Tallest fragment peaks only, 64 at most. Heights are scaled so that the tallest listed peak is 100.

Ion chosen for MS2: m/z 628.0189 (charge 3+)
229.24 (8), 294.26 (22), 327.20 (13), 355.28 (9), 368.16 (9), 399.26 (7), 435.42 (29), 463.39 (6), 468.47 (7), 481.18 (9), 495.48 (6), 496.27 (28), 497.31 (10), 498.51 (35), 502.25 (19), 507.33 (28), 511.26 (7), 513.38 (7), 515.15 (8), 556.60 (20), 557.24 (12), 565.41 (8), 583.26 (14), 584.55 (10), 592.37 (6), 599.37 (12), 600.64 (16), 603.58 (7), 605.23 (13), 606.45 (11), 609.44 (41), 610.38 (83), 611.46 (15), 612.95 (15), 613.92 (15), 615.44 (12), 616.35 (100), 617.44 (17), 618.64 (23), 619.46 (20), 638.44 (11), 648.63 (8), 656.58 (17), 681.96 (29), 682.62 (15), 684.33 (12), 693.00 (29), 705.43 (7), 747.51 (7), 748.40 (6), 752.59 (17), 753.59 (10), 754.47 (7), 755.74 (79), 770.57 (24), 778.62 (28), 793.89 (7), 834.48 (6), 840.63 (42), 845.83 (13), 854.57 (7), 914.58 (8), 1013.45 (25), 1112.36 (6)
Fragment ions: y4 498.51 | y6 656.58 | y7 770.57 | y8++ 435.42 | b4 355.28 | b5 502.25 | b9 914.58 | b10 1013.45 | b10++ 507.33 | b11++ 557.24 | b12++ 613.92 | b14++ 693.00 | b17++ 854.57 | y6-H2O 638.44 | y7-H2O 752.59 | y14-H2O++ 755.74 | y16-H2O++ 840.63 | b6 or y5 599.37 | y7-H2O 13C 753.59
Candidate sequences:
1) LAGLFPDAEVVNGTPLIR | very high
Chemical formula: C86H140N22O25 | Theoretical neutral mass: 1881.0360 Da | Error: -0.6 ppm | Matched intensity: 37% | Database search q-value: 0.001

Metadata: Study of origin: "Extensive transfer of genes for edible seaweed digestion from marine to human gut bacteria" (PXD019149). This one is from Bacteroides thetaiotaomicron. Sample conditions: strain: 3731. The proteins had been digested by trypsin. Recorded on LTQ Orbitrap Classic. MS2 resolution: low (0.5 m/z tolerance).